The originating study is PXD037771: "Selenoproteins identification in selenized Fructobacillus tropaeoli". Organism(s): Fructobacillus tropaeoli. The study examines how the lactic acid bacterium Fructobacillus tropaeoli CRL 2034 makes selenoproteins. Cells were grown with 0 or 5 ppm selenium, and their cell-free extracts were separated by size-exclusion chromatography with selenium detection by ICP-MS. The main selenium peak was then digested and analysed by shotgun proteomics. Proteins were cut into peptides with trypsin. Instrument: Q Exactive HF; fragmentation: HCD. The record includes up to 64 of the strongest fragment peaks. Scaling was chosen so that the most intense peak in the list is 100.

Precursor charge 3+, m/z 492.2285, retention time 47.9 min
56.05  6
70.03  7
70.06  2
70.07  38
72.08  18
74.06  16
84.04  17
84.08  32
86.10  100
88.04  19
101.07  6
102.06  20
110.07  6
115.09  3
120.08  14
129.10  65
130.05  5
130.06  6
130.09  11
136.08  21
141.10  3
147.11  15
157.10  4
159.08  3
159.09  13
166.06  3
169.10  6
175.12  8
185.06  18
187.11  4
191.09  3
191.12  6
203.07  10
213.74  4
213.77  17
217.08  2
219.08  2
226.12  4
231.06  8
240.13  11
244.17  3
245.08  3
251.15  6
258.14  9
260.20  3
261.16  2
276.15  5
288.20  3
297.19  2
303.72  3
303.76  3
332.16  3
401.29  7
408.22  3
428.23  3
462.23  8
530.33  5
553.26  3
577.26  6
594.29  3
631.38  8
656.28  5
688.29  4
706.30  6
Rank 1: DDEKPALEDWEK
Confidence in the match: confident
Modifications: none; Calculated monoisotopic mass: 1473.6624 Da; Precursor error: +0.9 ppm; Explained intensity: 64%; Bond coverage: 7 of 11; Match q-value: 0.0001; Protein: D-lactate dehydrogenase (FTRO_0060350, A0A3F3HFV6); Location: 10-21; Neutral mass: 1473.664 Da; Stretches of unproven order: E3-A6
Assignments:
70.07 imm(P)
74.06 y1++
84.04 imm(E-H2O)
84.08 imm(K-NH3)
86.10 imm(L/I)
88.04 a1
102.06 imm(E)
129.10 y1-H2O
130.09 y1-NH3
141.10 internal PA-CO
147.11 y1
159.09 imm(W)
169.10 internal PA
203.07 a2
217.08 internal DE-CO
231.06 b2
245.08 internal DE
258.14 y2-H2O
276.15 y2
297.19 internal KPA
462.23 y3
577.26 y4
656.28 b6
688.29 y5-H2O
706.30 y5